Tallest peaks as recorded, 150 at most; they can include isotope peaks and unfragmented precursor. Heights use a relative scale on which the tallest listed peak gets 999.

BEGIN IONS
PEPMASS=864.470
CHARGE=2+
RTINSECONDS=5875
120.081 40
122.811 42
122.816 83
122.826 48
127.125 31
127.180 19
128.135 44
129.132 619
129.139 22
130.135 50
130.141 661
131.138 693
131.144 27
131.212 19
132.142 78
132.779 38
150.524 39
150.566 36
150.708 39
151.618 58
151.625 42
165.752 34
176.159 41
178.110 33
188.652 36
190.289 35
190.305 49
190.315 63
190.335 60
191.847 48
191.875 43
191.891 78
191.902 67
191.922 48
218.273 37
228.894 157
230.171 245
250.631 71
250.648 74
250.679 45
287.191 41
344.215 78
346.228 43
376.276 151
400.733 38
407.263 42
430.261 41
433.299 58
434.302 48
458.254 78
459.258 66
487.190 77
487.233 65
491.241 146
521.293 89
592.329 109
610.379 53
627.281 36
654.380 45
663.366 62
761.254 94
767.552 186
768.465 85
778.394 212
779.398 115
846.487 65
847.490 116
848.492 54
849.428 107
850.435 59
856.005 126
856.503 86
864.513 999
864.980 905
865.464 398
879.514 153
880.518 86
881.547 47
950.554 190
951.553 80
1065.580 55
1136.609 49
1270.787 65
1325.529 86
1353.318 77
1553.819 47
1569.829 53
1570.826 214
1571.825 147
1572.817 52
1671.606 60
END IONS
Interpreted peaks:
- y1, 376.276
- y3, 610.379
- y6, 879.514
- y7, 950.554
- y8, 1065.580
- y9, 1136.609
- b1, 287.191
- b3, 521.293
- b4, 592.329
- b5, 663.366
- b6, 778.394
- b7, 849.428
- a2, 346.228
- immonium F, 120.081
- cleaved tag, 230.171
- tag reporter, 127.125
- tag reporter, 128.135
- tag reporter, 129.132
- tag reporter, 129.139
- tag reporter, 130.135
- tag reporter, 130.141
- tag reporter, 131.138
- tag reporter, 131.144
- tag reporter isotope, 132.142
- b6 isotope, 779.398
- b7 isotope, 850.435
- y6 isotope, 880.518
- y7 isotope, 951.553
Best hit: (+229.16)-GSFAADAPTASFK(+229.16) (firm, 99%)
Calculated mass: 1726.9296 Da; Explained intensity: 40%; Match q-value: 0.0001; Neutral mass: 1726.925 Da; Order not fixed by the main ion series: S2-F3, P8-A10, S11-F12

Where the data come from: Sampled organism(s): Lacticaseibacillus rhamnosus. Sample conditions: strain: BS-Pro-8 (KCTC 15876BP); material: bacterial vesicles (extracellular vesicles and cell-derived vesicles, pooled); method: TMT 6-plex, nano-LC C18, Orbitrap Exploris 480; tmt channels: extracellular vesicles and cell-derived vesicles. Protease used: trypsin. Fragmentation: HCD.